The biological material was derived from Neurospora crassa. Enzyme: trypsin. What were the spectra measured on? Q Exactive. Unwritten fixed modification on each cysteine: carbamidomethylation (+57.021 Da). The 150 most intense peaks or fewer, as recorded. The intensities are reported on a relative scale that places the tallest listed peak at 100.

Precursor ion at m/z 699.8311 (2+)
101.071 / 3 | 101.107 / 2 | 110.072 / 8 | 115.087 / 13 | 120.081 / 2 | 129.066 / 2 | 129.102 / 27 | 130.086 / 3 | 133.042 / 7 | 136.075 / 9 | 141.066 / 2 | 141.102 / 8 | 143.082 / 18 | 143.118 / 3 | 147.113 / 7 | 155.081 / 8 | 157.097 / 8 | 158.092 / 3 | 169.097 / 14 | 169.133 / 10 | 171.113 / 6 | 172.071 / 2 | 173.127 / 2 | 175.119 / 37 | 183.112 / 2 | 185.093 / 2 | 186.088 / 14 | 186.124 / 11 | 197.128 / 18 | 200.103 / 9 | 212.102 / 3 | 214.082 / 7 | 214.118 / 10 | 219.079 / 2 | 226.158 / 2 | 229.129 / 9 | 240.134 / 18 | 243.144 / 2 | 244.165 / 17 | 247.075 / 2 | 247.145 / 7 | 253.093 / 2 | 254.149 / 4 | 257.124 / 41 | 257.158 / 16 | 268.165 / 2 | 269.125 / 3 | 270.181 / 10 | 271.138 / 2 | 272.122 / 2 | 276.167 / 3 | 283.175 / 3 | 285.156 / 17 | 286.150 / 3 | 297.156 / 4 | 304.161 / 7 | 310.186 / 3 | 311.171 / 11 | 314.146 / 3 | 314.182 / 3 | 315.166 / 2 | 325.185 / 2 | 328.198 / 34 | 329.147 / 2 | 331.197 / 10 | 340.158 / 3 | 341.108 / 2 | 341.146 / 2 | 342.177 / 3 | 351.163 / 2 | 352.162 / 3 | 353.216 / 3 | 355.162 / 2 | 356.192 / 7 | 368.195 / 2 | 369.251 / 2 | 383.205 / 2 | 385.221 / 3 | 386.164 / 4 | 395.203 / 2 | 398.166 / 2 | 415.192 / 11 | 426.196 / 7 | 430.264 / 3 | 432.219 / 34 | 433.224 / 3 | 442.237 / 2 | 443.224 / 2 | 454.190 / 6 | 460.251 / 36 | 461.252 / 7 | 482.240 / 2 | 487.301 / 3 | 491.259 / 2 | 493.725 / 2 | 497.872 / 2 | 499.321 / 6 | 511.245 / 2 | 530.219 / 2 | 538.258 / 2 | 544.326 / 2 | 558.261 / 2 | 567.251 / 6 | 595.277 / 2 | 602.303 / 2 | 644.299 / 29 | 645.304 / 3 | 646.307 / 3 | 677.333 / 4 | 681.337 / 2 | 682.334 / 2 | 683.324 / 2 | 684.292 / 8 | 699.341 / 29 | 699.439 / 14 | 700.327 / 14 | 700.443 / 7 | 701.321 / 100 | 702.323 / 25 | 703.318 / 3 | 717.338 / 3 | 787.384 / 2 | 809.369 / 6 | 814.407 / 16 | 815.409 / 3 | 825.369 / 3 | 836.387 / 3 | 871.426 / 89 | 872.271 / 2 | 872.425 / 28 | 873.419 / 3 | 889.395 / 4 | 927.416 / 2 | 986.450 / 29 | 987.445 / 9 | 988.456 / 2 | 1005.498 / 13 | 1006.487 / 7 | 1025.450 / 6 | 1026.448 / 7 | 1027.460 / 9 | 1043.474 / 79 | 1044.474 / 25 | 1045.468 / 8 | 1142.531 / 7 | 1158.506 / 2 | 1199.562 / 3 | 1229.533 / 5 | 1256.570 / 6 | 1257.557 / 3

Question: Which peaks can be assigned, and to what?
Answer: imm(Q) at 101.071, a2 at 115.087, internal AG at 129.066, internal GV-CO at 129.102, b2 at 143.082, internal GL-CO at 143.118, internal GP at 155.081, internal GV at 157.097, y1-NH3 at 158.092, internal GL at 171.113, y1 at 175.119, internal AGG at 186.088, b3 at 200.103, internal GGV at 214.118, a4 at 229.129, b4 at 257.124, internal LGP at 268.165, internal GGVG at 271.138, internal VGD at 272.122, internal AGGV at 285.156, y2-H2O at 286.150, y2 at 304.161, internal GLGP at 325.185, a5 at 328.198, internal GVGD at 329.147, internal PDQ at 341.146, b5 at 356.192, b6-H2O at 395.203, internal GPDQ at 398.166, y3-NH3 at 415.192, y3 at 432.219, y3 isotope at 433.224, y9²⁺ at 493.725, y4-NH3 at 530.219, b8-H2O at 567.251, y5 at 644.299, y5 isotope at 645.304, y6-NH3 at 684.292, y7 at 814.407, y7 isotope at 815.409, y8 at 871.426, y8 isotope at 872.425, y9 at 986.450, y9 isotope at 987.445, y9 2nd isotope at 988.456, y10-NH3 at 1026.448, y10-NH3 isotope at 1027.460, y10 at 1043.474, y10 isotope at 1044.474, y10 2nd isotope at 1045.468, y11 at 1142.531, y12 at 1199.562

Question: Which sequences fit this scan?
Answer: AAGGVGDGLGPDQER
Reliability: near certain, 99%